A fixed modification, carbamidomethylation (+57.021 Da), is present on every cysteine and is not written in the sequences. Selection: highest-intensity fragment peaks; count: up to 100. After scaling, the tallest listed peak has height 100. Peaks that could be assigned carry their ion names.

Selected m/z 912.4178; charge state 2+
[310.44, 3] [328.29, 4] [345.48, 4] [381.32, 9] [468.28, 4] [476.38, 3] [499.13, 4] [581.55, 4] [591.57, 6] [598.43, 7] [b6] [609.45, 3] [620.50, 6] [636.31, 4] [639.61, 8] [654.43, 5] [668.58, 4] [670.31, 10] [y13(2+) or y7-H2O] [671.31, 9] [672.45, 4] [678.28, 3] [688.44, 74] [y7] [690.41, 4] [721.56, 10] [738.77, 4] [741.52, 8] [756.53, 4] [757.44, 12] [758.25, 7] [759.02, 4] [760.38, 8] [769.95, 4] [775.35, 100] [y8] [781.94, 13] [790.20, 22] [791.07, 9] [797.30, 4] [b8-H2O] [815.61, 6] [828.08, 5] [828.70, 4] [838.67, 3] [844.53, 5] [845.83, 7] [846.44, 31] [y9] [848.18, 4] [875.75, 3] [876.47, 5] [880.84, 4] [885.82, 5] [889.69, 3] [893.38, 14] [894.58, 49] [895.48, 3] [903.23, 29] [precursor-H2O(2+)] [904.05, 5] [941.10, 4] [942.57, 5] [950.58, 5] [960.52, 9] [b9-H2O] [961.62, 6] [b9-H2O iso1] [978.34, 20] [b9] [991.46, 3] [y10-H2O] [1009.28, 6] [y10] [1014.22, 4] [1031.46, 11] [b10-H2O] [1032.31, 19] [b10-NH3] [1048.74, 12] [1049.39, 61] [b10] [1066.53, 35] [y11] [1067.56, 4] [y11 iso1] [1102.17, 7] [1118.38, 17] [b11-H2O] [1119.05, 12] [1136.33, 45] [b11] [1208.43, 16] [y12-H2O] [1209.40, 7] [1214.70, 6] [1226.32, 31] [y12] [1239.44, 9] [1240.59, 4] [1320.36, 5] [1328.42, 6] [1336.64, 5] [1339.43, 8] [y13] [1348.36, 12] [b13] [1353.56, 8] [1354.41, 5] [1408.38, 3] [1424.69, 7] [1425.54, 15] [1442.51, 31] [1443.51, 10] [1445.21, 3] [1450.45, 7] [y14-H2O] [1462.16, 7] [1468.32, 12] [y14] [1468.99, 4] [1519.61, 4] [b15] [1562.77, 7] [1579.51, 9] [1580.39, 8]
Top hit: AANVELCGYASPDNGGTK (prob. 99%)
PTMs: only the fixed ones; Formula: C75H118N22O29S; Monoisotopic mass: 1822.8156 Da; Matched intensity: 52%; Taxon: Acetobacterium wieringae; Neutral mass: 1822.821 Da; Order not shown by the fragments: A1-V4, P12-D13, N14-G15, G16-K18

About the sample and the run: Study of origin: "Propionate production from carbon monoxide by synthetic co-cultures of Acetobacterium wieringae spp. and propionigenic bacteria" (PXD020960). The study's record names Acetobacterium wieringae and Anaerotignum neopropionicum DSM 3847. Sample details: strain: Acetobacterium wieringae strain JM + Anaerotignum neopropionicum DSM 3847; material: cell pellet; treatment: carbon monoxide with 20 mM acetate; medium: basal medium with 1 mM formate, 0.1 g/L yeast extract, 20 mM acetate, CO/N2/CO2 (50:30:20) headspace; time: day 15; extract: SDS lysate, in-gel trypsin digest; fraction: gel slice 2. enzyme=trypsin. MS2 spectra: CID, acquired on LTQ Orbitrap. Expect fragment mass errors of up to 0.5 m/z.